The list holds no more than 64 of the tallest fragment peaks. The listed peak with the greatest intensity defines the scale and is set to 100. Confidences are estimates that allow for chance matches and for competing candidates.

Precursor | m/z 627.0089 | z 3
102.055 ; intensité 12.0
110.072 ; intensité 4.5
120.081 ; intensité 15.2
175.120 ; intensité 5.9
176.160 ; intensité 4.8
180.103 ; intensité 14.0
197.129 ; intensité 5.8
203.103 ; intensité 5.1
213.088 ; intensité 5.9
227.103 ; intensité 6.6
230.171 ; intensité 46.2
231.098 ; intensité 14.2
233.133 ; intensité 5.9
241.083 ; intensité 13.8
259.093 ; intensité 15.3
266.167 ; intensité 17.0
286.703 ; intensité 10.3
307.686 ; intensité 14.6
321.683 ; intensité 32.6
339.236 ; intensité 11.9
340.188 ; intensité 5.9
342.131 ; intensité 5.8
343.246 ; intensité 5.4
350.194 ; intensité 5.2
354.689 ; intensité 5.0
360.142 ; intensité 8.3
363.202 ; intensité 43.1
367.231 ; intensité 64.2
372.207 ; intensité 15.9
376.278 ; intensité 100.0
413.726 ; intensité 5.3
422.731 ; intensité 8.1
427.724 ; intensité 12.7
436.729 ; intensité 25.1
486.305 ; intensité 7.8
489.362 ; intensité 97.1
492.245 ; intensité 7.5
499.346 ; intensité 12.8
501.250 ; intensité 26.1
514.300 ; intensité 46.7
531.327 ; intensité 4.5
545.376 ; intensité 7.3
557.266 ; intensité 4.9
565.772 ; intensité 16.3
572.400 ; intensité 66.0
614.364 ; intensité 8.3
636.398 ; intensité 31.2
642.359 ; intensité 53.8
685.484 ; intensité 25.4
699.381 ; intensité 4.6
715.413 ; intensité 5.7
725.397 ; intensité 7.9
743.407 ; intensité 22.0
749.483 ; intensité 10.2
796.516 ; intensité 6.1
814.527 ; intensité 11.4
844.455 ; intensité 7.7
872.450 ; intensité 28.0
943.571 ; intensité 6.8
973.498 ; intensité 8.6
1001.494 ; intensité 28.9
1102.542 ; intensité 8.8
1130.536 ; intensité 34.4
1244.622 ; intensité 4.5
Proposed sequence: [TMT6plex]-HFQTEEELM[Oxidation]LK[TMT6plex]
Posterior probability: 0.99
Calculated mass: 1877.9963 Da | Explained intensity: 86% | Bond coverage: 10 of 10 | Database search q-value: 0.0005 | Protein: Hemerythrin-like metal-binding protein (Dhaf_0183, B8FZG8) | Protein positions: 59-69
Annotation: 376.278 (y1) | 489.362 (y2) | 572.400 (y3-CH4SO) | 367.231 (b1) | 642.359 (b3) | 514.300 (b2) | 230.171 (intact tag) | 363.202 (b4-H2O(2+)) | 1130.536 (b7) | 321.683 (b3(2+)) | 636.398 (y3) | 1001.494 (b6) | 872.450 (b5) | 501.250 (b6(2+)) | 685.484 (y4-CH4SO) | 436.729 (b5(2+)) | 743.407 (b4) | 565.772 (b7(2+)) | 372.207 (b4(2+)) | 259.093 (internal-EE) | 120.081 (immonium F) | 231.098 (internal-TE) | 241.083 (internal-EE-H2O) | 427.724 (b5-H2O(2+)) | 102.055 (immonium E) | 339.236 (a1) | 814.527 (y5-CH4SO) | 749.483 (y4) | 1102.542 (a7) | 973.498 (a6) | 360.142 (internal-TEE) | 614.364 (a3) | 725.397 (b4-H2O) | 486.305 (a2) | 844.455 (a5) | 492.245 (b6-H2O(2+)) | 943.571 (y6-CH4SO) | 213.088 (internal-TE-H2O) | 342.131 (internal-TEE-H2O) | 715.413 (a4) | 203.103 (internal-TE-CO) | 110.072 (immonium H)

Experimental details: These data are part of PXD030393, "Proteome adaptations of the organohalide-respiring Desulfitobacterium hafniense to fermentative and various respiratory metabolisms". Sample: Desulfitobacterium hafniense DCB-2. Sample details: strain: DCB-2; material: cells; extract: OFF-Gel peptide fraction; fraction: 03. Proteins were proteolysed with trypsin. Instrument: Orbitrap Fusion Lumos; fragmentation: HCD.